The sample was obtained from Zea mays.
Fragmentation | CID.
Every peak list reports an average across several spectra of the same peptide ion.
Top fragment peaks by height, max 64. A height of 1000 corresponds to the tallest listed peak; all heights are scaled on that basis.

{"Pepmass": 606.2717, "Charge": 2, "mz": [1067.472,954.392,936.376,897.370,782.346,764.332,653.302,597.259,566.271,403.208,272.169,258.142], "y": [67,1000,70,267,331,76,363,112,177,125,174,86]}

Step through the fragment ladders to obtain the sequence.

The precursor appears at m/z 606.2717 with charge 2+; its neutral mass is 1210.529 Da.

Beginning at water plus a proton (19.018), read the y ions from the C-terminus:
y2 272.169: +253.151 = a gap that may be P + R (this step gives no order)
y3 403.208: +131.039 = M
y4 566.271: +163.063 = Y
y5 653.302: +87.031 = S
y6 782.346: +129.044 = E
y7 897.370: +115.024 = D
y8 954.392: +57.022 = G
y9 1067.472: +113.080 = L/I
Subtract the last y ion from the whole peptide (MH+): 144.06 = a gap that may be G + S (this step gives no order)

Partial sequence: <144.06>LGDESYM<253.151>. L stands for leucine or isoleucine, which have the same mass.

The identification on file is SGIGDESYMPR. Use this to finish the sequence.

144.06 = SG (calculated 144.053)
253.151 = PR (calculated 253.154)
Total: 1210.529 Da calculated, 1210.529 Da from the precursor.

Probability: 99%
Peak identities:
ion	m/z
y2	272.169
y3	403.208
y4	566.271
y5	653.302
y6	782.346
y7	897.370
y8	954.392
y9	1067.472
b3	258.142
y6-H2O	764.332
y8-H2O	936.376
precursor-H2O^2+	597.259